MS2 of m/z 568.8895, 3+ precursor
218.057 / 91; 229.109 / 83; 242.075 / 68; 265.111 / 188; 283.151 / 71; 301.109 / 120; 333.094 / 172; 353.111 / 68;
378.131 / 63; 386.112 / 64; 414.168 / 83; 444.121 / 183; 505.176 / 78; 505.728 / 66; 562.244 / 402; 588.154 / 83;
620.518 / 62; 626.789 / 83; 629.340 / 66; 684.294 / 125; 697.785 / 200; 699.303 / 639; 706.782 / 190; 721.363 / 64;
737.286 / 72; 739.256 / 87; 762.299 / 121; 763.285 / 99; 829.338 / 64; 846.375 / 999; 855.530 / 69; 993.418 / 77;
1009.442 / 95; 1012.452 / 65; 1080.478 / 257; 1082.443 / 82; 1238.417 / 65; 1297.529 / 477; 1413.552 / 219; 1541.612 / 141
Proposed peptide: YEN[Deamidated]GC[Carbamidomethyl]AYFHEEER
ID confidence: 0.98
PTMs: deamidation on N3 and carbamidomethylation on C5; Precursor error: -3.2 ppm; Explained intensity: 56%; Source protein: Pyridoxal-dependent decarboxylase domain-containing protein 1 (Pdxdc1, Q99K01); Protein positions: 131-143; Protein's organism: Mus musculus; Precursor neutral mass: 1703.647 Da
Fragment matches: 562.244 (y4+), 697.785 (y11-H2O++), 699.303 (y5+), 706.782 (y11++), 762.299 (y12-H2O++), 846.375 (y6+), 1009.442 (y7+), 1080.478 (y8+), 1297.529 (y10+), 1541.612 (y12+)

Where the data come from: Organism(s): Mus musculus. Experimental condition: material: sperm from caudal epididymis; time: 8 weeks old; multiplexed genotypes: Tmem232 knockout and wild type. Protease used: trypsin. The peptides were measured on timsTOF Pro. Where isotope peaks gave a fragment's charge, it was converted to its singly charged m/z.